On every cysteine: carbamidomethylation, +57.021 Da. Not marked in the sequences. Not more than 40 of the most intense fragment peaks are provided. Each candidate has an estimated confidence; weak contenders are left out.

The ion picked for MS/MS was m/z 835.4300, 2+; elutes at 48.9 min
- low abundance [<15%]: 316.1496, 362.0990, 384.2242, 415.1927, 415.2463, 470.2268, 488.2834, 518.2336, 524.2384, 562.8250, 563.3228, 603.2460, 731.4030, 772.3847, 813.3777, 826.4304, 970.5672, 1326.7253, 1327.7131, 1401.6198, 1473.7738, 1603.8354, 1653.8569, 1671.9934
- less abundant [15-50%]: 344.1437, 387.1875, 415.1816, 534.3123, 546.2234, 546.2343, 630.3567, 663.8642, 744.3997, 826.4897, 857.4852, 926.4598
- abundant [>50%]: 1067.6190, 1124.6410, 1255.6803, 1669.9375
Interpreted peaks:
| m/z | ion |
|---|---|
| 488.2834 | y4 |
| 630.3567 | y6 |
| 744.3997 | y7 |
| 857.4852 | y8 |
| 970.5672 | y9 |
| 1067.6190 | y10 |
| 534.3123 | y10 2+ |
| 1124.6410 | y11 |
| 562.8250 | y11 2+ |
| 1255.6803 | y12 |
| 1326.7253 | y13 |
| 663.8642 | y13 2+ |
| 344.1437 | b3 |
| 415.1816 | b4 |
| 546.2234 | b5 |
| 603.2460 | b6 |
| 813.3777 | b8 |
| 926.4598 | b9 |
| 316.1496 | a3 |
| 387.1875 | a4 |
| 826.4304 | p-H2O 2+ |
Possible sequences: {"N[+0.9840]DIAMGPLINAAALER": 0.98}
Mods: deamidation on N1
Monoisotopic mass: 1668.8505 Da
Precursor error: -3.0 ppm
Intensity explained: 68%
Bonds covered: 9 of 15
Protein match: Lactaldehyde dehydrogenase (aldA, P25553)
Position in protein: 321-336
Species: Escherichia coli
Precursor neutral mass: 1668.845 Da
Stretches of unproven order: N1-I3, A13-R16

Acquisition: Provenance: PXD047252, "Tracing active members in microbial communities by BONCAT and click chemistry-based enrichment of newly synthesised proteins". The study covers Saccharomyces cerevisiae and Escherichia coli str. K-12 substr. W3110. Conditions of this sample: extract: newly synthesised protein eluate (amino acid-blocked streptavidin beads). Proteolytic enzyme: trypsin. The experiment used Bruker Daltonics timsTOF series as its mass spectrometer.